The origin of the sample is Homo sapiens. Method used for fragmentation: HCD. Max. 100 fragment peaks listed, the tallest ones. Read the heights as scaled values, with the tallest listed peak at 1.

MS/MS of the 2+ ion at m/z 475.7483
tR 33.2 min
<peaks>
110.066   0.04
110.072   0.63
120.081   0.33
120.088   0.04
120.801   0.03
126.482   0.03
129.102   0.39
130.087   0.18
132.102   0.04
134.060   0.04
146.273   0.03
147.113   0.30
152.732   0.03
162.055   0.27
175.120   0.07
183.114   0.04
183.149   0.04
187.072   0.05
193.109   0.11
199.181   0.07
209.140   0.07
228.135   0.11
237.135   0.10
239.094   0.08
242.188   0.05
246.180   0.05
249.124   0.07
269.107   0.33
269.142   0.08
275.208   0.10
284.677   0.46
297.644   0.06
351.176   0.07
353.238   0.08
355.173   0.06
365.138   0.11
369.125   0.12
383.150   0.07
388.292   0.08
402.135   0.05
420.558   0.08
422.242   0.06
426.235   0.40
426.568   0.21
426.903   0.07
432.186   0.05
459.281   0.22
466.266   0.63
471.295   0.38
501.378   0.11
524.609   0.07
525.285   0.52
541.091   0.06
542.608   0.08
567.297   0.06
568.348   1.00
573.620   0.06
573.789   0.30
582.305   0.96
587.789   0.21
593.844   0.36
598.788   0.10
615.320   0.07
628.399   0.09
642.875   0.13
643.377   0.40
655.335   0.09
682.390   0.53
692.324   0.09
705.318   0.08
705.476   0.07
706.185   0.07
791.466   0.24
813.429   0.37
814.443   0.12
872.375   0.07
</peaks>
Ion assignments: y1 147.113, y2 246.180, y4 471.295, y5 568.348, y5(2+) 284.677, y6 682.390, y7 813.429, b2 269.107, b3 383.150, b6 705.318, y1-H2O 129.102, y1-NH3 130.087, b3-H2O 365.138, PPQV internal 422.242, imm(H) 110.072
Proposed sequence: HMNPPQVK
Reliability: 99%
Molecular formula: C41H67N13O11S; Calculated mass: 949.4804 Da; Mass error: +1.8 ppm; Backbone bonds with an ion: 6 of 7